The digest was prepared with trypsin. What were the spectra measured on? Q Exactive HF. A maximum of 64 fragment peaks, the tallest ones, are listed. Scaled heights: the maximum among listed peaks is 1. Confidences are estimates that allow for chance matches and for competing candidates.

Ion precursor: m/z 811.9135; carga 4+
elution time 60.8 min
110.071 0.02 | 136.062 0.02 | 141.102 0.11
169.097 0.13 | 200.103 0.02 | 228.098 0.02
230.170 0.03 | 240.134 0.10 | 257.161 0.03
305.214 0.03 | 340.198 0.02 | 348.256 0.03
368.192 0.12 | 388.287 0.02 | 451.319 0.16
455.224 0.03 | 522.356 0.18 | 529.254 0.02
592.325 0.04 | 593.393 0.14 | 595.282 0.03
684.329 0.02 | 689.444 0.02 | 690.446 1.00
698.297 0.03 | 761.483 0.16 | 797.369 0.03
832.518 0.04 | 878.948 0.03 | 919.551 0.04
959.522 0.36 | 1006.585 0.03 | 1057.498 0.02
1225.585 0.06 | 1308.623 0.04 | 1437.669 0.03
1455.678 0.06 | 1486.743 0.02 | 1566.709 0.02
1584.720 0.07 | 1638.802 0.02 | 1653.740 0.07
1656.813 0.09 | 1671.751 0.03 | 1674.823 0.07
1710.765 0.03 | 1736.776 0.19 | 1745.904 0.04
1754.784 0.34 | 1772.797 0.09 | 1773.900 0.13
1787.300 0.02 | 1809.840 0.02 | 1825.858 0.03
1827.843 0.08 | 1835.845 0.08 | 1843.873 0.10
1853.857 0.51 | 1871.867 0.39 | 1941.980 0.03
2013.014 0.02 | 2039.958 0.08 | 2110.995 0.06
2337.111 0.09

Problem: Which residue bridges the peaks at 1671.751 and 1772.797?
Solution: Gap of 101.046 observed, consistent with residue mass 101.048 for threonine (T).

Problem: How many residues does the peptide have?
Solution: 27 residues in total.

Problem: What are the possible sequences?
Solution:
* (tmtpro)-ATDGRAT(ph)PATEESTVPAAQSSAAPAAK(tmtpro): very strong, 98%

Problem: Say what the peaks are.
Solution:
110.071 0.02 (n/a) | 136.062 0.02 (n/a) | 141.102 0.11 (internal-PA-CO)
169.097 0.13 (internal-PA) | 200.103 0.02 (internal-AQ) | 228.098 0.02 (n/a)
230.170 0.03 (n/a) | 240.134 0.10 (internal-PAA) | 257.161 0.03 (n/a)
305.214 0.03 (cleaved tag) | 340.198 0.02 (n/a) | 348.256 0.03 (a1)
368.192 0.12 (internal-PAAQ) | 388.287 0.02 (n/a) | 451.319 0.16 (y1)
455.224 0.03 (internal-PAAQS) | 522.356 0.18 (y2) | 529.254 0.02 (b7++)
592.325 0.04 (b3) | 593.393 0.14 (y3) | 595.282 0.03 (n/a)
684.329 0.02 (n/a) | 689.444 0.02 (n/a) | 690.446 1.00 (y4)
698.297 0.03 (n/a) | 761.483 0.16 (y5) | 797.369 0.03 (n/a)
832.518 0.04 (y6) | 878.948 0.03 (n/a) | 919.551 0.04 (y7)
959.522 0.36 (b7-H3PO4) | 1006.585 0.03 (y8) | 1057.498 0.02 (b7)
1225.585 0.06 (b9) | 1308.623 0.04 (b10-H2O) | 1437.669 0.03 (b11-H2O)
1455.678 0.06 (b11) | 1486.743 0.02 (b12-H3PO4) | 1566.709 0.02 (b12-H2O)
1584.720 0.07 (b12) | 1638.802 0.02 (n/a) | 1653.740 0.07 (b13-H2O)
1656.813 0.09 (n/a) | 1671.751 0.03 (b13) | 1674.823 0.07 (b14-H3PO4)
1710.765 0.03 (n/a) | 1736.776 0.19 (n/a) | 1745.904 0.04 (n/a)
1754.784 0.34 (b14-H2O) | 1772.797 0.09 (b14) | 1773.900 0.13 (b15-H3PO4)
1787.300 0.02 (n/a) | 1809.840 0.02 (n/a) | 1825.858 0.03 (n/a)
1827.843 0.08 (n/a) | 1835.845 0.08 (n/a) | 1843.873 0.10 (a15)
1853.857 0.51 (b15-H2O) | 1871.867 0.39 (b15) | 1941.980 0.03 (b17-H3PO4)
2013.014 0.02 (b18-H3PO4) | 2039.958 0.08 (b17) | 2110.995 0.06 (b18)
2337.111 0.09 (n/a)